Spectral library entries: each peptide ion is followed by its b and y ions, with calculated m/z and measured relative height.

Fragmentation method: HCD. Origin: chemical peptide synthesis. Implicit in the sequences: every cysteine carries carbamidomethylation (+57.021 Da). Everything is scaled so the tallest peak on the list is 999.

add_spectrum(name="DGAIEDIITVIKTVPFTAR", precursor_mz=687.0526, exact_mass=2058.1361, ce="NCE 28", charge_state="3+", ms2=[
    (173.056,250,"b2"),
    (175.119,50,"y1"),
    (244.093,539,"b3"),
    (296.166,20,"y5++"),
    (357.177,110,"b4"),
    (486.219,20,"b5"),
    (591.325,260,"y5"),
    (616.872,80,"y11++"),
    (673.414,130,"y12++"),
    (690.393,40,"y6"),
    (729.956,80,"y13++"),
    (787.469,350,"y14++"),
    (791.441,110,"y7"),
    (851.991,999,"y15++"),
    (908.533,509,"y16++"),
    (919.536,70,"y8"),
    (944.051,60,"y17++"),
    (1032.620,80,"y9"),
    (1232.736,20,"y11")
])

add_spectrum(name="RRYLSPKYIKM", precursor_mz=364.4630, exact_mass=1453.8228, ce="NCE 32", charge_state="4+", ms2=[
    (150.058,200,"y1"),
    (157.108,40,"b2++"),
    (238.640,110,"b3++"),
    (278.153,509,"y2"),
    (295.182,240,"b4++"),
    (338.698,999,"b5++"),
    (355.538,130,"b8+++"),
    (387.224,80,"b6++"),
    (391.237,110,"y3"),
    (393.233,40,"b9+++"),
    (451.272,809,"b7++"),
    (532.804,220,"b8++"),
    (554.301,60,"y4"),
    (589.357,150,"b4")
])

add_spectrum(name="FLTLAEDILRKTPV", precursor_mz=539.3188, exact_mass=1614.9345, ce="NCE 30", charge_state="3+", ms2=[
    (118.086,100,"y1"),
    (215.139,719,"y2"),
    (261.160,230,"b2"),
    (316.187,50,"y3"),
    (362.207,60,"b3"),
    (535.814,50,"y9++"),
    (571.332,539,"y10++"),
    (627.874,410,"y11++"),
    (678.398,999,"y12++"),
    (734.940,100,"y13++"),
    (941.578,40,"y8"),
    (1070.620,50,"y9"),
    (1141.658,250,"y10")
])

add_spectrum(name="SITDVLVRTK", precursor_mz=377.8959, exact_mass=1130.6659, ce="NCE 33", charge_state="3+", ms2=[
    (147.113,70,"y1"),
    (201.123,150,"b2"),
    (248.160,40,"y2"),
    (302.171,10,"b3"),
    (308.711,60,"y5++"),
    (358.245,70,"y6++"),
    (404.262,160,"y3"),
    (415.758,40,"y7++"),
    (466.282,80,"y8++"),
    (503.330,659,"y4"),
    (616.414,999,"y5"),
    (715.482,569,"y6"),
    (830.509,210,"y7"),
    (931.557,10,"y8")
])

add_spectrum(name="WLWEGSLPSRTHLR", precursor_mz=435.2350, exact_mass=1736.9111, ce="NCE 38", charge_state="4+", ms2=[
    (175.119,290,"y1"),
    (288.203,50,"y2"),
    (289.503,90,"y7+++"),
    (300.171,80,"b2"),
    (341.709,20,"y5++"),
    (375.216,10,"y10+++"),
    (385.225,150,"y6++"),
    (433.751,999,"y7++"),
    (486.250,20,"b3"),
    (490.293,70,"y8++"),
    (526.310,80,"y4"),
    (533.809,60,"y9++"),
    (562.320,180,"y10++"),
    (615.293,10,"b4"),
    (626.841,160,"y11++"),
    (719.881,20,"y12++")
])

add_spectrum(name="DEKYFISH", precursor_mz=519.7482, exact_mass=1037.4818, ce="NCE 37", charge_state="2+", ms2=[
    (156.077,999,"y1"),
    (243.109,809,"y2"),
    (245.077,60,"b2"),
    (356.193,180,"y3"),
    (373.172,40,"b3"),
    (397.713,60,"y6++"),
    (503.261,180,"y4"),
    (536.235,110,"b4"),
    (666.325,190,"y5"),
    (683.304,50,"b5"),
    (794.420,40,"y6")
])

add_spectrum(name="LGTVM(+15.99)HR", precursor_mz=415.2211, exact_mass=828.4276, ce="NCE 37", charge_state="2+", ms2=[
    (171.113,346,"b2"),
    (175.119,999,"y1"),
    (272.160,96,"b3"),
    (279.644,230,"y4++"),
    (312.178,577,"y2"),
    (330.168,96,"y5++"),
    (358.679,58,"y6++"),
    (459.213,577,"y3"),
    (558.282,269,"y4"),
    (659.329,96,"y5"),
    (716.351,384,"y6")
])

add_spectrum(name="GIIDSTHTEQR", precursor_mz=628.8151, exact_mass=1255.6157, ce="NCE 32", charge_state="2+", ms2=[
    (171.113,340,"b2"),
    (175.119,140,"y1"),
    (284.197,100,"b3"),
    (303.178,390,"y2"),
    (335.667,150,"y5++"),
    (386.191,60,"y6++"),
    (399.224,50,"b4"),
    (429.707,280,"y7++"),
    (432.220,140,"y3"),
    (486.256,20,"b5"),
    (487.220,420,"y8++"),
    (533.268,430,"y4"),
    (543.762,849,"y9++"),
    (587.304,20,"b6"),
    (600.304,60,"y10++"),
    (670.327,480,"y5"),
    (724.362,40,"b7"),
    (771.374,300,"y6"),
    (825.410,40,"b8"),
    (858.406,519,"y7"),
    (954.453,50,"b9"),
    (973.433,999,"y8"),
    (1082.511,20,"b10"),
    (1086.517,380,"y9")
])

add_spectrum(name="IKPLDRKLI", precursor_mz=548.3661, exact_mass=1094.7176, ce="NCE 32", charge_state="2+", ms2=[
    (242.186,70,"b2"),
    (362.229,40,"b6++"),
    (426.277,10,"b7++"),
    (427.777,340,"y7++"),
    (482.819,20,"b8++"),
    (491.824,90,"y8++"),
    (529.382,30,"y4"),
    (644.409,40,"y5"),
    (723.451,20,"b6"),
    (757.493,30,"y6"),
    (854.546,999,"y7")
])

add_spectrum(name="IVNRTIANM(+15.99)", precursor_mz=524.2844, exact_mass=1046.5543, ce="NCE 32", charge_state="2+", ms2=[
    (166.053,999,"y1"),
    (213.160,330,"b2"),
    (280.096,569,"y2"),
    (327.203,20,"b3"),
    (349.221,30,"b6++"),
    (351.133,230,"y3"),
    (384.740,10,"b7++"),
    (464.217,20,"y4"),
    (483.304,160,"b4"),
    (584.352,300,"b5"),
    (697.436,669,"b6"),
    (721.366,70,"y6"),
    (768.473,979,"b7"),
    (835.409,959,"y7"),
    (882.516,869,"b8"),
    (934.477,380,"y8")
])

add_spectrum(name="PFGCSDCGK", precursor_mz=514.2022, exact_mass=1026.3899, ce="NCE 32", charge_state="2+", ms2=[
    (147.113,40,"y1"),
    (204.134,60,"y2"),
    (245.128,180,"b2"),
    (302.150,60,"b3"),
    (363.631,20,"y6++"),
    (364.165,310,"y3"),
    (462.181,30,"b4"),
    (465.676,50,"y8++"),
    (479.192,70,"y4"),
    (566.224,160,"y5"),
    (664.240,50,"b6"),
    (726.255,120,"y6"),
    (783.276,999,"y7"),
    (930.344,739,"y8")
])

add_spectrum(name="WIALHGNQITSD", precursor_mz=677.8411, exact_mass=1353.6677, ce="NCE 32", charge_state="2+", ms2=[
    (134.045,150,"y1"),
    (221.077,769,"y2"),
    (300.171,200,"b2"),
    (322.124,250,"y3"),
    (371.208,150,"b3"),
    (460.741,170,"b8++"),
    (792.415,140,"b7"),
    (920.474,999,"b8"),
    (1033.558,509,"b9"),
    (1055.512,250,"y10")
])

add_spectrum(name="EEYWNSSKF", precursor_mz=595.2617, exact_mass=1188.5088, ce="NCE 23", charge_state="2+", ms2=[
    (166.086,480,"y1"),
    (259.092,400,"b2"),
    (294.181,150,"y2"),
    (381.213,170,"y3"),
    (384.687,100,"y6++"),
    (422.156,110,"b3"),
    (466.219,420,"y7++"),
    (468.245,460,"y4"),
    (512.722,40,"b8++"),
    (530.740,20,"y8++"),
    (582.288,999,"y5"),
    (608.235,30,"b4"),
    (722.278,40,"b5"),
    (768.367,729,"y6"),
    (809.310,30,"b6"),
    (896.342,40,"b7"),
    (931.431,769,"y7"),
    (1024.437,60,"b8"),
    (1060.473,40,"y8")
])

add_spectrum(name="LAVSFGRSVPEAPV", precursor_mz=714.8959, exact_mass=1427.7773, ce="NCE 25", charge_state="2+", ms2=[
    (185.128,60,"b2"),
    (215.139,999,"y2"),
    (284.197,30,"b3"),
    (286.176,130,"y3"),
    (371.229,20,"b4"),
    (512.271,300,"y5"),
    (572.311,40,"b11++"),
    (607.830,50,"b12++"),
    (656.356,20,"b13++"),
    (911.495,30,"y9"),
    (917.520,330,"b9"),
    (1058.563,20,"y10"),
    (1143.616,90,"b11"),
    (1145.595,50,"y11"),
    (1214.653,450,"b12"),
    (1244.663,10,"y12")
])